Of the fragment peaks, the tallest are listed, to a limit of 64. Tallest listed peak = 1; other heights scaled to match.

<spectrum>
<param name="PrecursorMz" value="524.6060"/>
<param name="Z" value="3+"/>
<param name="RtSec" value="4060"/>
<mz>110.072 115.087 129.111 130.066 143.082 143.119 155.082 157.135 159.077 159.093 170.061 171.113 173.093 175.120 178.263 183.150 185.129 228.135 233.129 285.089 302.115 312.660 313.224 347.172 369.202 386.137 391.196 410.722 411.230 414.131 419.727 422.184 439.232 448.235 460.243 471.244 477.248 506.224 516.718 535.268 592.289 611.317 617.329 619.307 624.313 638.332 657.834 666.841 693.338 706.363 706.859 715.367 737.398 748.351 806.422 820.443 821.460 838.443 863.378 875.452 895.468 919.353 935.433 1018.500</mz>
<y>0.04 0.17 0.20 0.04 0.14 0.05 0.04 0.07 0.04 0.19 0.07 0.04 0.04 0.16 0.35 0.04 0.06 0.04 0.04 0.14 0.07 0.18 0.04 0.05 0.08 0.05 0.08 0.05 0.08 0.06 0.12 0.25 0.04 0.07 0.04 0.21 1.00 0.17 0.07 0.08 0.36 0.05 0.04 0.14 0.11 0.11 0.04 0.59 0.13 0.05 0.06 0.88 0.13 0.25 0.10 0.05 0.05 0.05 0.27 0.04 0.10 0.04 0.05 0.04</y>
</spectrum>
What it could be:
- AAPGTRPDLTGLSC(+57.02)R (confidence 0.99)
Modified residues: carbamidomethylation on C14
Elemental formula: C64H110N22O22S
Calculated mass: 1570.7886 Da
Mass error: +4.8 ppm
Cleavages seen: 10 of 14
Protein: Hypothetical conserved protein (RHE_PE00045, Q2K039)
Position in protein: 172-186
Precursor neutral mass: 1570.796 Da
Interpreted peaks: 115.09 [a2], 143.08 [b2], 175.12 [y1], 347.17 [y6(2+)], 422.18 [y3], 477.25 [y13(3+)], 535.27 [y4], 592.29 [y5], 624.31 [internal PGTRPD], 638.33 [y11(2+)], 657.83 [y12-18(2+)], 666.84 [y12(2+)], 693.34 [y6], 706.36 [y13-18(2+)], 706.86 [y13-17(2+)], 715.37 [y13(2+)], 806.42 [y7], 1018.50 [y9]
Apparently also in the isolation window: WDELDTDR (2+), giving 302.12 [b2], 391.20 [y3], 506.22 [y4], 619.31 [y5], 748.35 [y6], 863.38 [y7]

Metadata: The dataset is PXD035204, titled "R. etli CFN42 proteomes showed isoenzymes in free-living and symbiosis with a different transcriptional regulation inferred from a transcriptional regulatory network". The sample is from Rhizobium etli CFN 42. Sample conditions: strain: CFN42; material: bacteroids from root nodules; setting: symbiosis with Phaseolus vulgaris; time: 18 days post-inoculation. Enzymatic digestion was performed using trypsin. Spectra from LTQ, fragmentation method HCD.